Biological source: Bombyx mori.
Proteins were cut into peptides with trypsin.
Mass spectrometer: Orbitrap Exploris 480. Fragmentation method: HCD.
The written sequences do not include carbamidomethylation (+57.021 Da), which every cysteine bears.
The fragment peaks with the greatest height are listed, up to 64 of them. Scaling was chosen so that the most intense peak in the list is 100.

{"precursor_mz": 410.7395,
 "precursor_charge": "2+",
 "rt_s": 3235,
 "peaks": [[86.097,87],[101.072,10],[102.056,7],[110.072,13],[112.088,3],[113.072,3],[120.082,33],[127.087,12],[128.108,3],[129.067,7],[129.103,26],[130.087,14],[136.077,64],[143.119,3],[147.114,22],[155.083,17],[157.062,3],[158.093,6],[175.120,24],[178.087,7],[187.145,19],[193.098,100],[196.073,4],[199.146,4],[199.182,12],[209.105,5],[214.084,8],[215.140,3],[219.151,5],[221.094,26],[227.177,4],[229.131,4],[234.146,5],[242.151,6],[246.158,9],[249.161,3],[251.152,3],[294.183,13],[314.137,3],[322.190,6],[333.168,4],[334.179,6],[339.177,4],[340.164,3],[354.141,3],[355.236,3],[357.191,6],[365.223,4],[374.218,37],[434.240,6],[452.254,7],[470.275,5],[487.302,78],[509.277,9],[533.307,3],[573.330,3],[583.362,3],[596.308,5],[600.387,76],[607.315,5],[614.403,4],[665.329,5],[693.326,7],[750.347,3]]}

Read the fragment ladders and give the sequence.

For precursor m/z 410.7395 and charge 2+: neutral mass 819.464 Da.

y series, C-terminal residue first, counted from water plus a proton (19.018):
y1 175.120: +156.102 = R
y2 246.158: +71.038 = A
y3 374.218: +128.060 = Q
y4 487.302: +113.084 = L/I
y5 600.387: +113.085 = L/I
From the end of the y ladder to the whole peptide (MH+): 220.08 = possibly G + Y (order not shown)

From the N-terminus, the b series, with one proton (1.007) as its origin:
b2 221.094: +220.087 = possibly G + Y (order not shown)
b3 334.179: +113.085 = L/I

What the steps support is <gap 220.087>LLQAR; they leave the rest open. L stands for leucine or isoleucine, which have the same mass.

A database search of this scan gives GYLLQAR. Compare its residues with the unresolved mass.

GY accounts for the 220.087 gap (calc. 220.085).
Whole peptide: calculated 819.460 Da, measured 819.464.

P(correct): 95%
Fragment matches:
- 86.097: Imm-L/I
- 101.072: Imm-Q
- 112.088: Imm-R-NH3
- 136.077: Imm-Y
- 158.093: y1-NH3
- 175.120: y1
- 193.098: a2
- 199.182: internal-LL-CO
- 221.094: b2
- 227.177: internal-LL
- 229.131: y2-NH3
- 242.151: internal-LQ
- 246.158: y2
- 334.179: b3
- 355.236: internal-LLQ
- 357.191: y3-NH3
- 374.218: y3
- 470.275: y4-NH3
- 487.302: y4
- 583.362: y5-NH3
- 600.387: y5